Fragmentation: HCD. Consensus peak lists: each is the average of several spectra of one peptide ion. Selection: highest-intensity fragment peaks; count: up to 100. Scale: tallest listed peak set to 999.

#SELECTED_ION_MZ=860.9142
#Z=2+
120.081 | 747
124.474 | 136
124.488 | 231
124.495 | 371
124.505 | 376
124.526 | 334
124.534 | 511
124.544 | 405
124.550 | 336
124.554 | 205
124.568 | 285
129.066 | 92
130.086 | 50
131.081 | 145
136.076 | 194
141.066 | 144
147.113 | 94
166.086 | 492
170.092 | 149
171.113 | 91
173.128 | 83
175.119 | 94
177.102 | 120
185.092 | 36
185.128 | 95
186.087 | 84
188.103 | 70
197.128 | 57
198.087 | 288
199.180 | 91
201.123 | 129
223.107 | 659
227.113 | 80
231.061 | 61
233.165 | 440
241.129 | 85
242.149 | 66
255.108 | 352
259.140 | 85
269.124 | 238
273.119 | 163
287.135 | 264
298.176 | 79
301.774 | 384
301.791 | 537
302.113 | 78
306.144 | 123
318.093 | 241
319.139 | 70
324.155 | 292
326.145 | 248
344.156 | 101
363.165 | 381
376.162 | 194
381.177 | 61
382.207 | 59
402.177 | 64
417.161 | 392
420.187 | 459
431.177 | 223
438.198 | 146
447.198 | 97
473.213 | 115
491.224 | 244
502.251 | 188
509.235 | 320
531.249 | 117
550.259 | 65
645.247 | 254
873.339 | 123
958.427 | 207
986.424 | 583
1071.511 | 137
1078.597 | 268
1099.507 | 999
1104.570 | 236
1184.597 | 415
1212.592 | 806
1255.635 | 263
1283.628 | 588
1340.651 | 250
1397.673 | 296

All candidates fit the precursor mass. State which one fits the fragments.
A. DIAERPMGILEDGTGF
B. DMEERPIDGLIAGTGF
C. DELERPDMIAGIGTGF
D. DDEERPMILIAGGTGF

DDEERPMILIAGGTGF, labeled D. The number of matched b and y ions is 6 for A, 7 for B, 9 for C and 16 for D.

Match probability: 0.99
Marked peaks:
* 120.081 = immonium F
* 129.066 = AG internal
* 166.086 = y1
* 185.128 = IA internal
* 186.087 = AGG internal
* 223.107 = y2
* 231.061 = b2
* 242.149 = IAG internal
* 273.119 = GGTG internal
* 287.135 = AGGT internal
* 306.144 = y3-H2O
* 324.155 = y3
* 363.165 = y4-H2O
* 381.177 = y4
* 420.187 = y5-H2O
* 438.198 = y5
* 491.224 = y6-H2O
* 509.235 = y6
* 550.259 = b9(2+)
* 645.247 = b5
* 873.339 = b7
* 958.427 = a8
* 986.424 = b8
* 1071.511 = a9
* 1099.507 = b9
* 1184.597 = a10
* 1212.592 = b10
* 1255.635 = a11
* 1283.628 = b11
* 1340.651 = b12
* 1397.673 = b13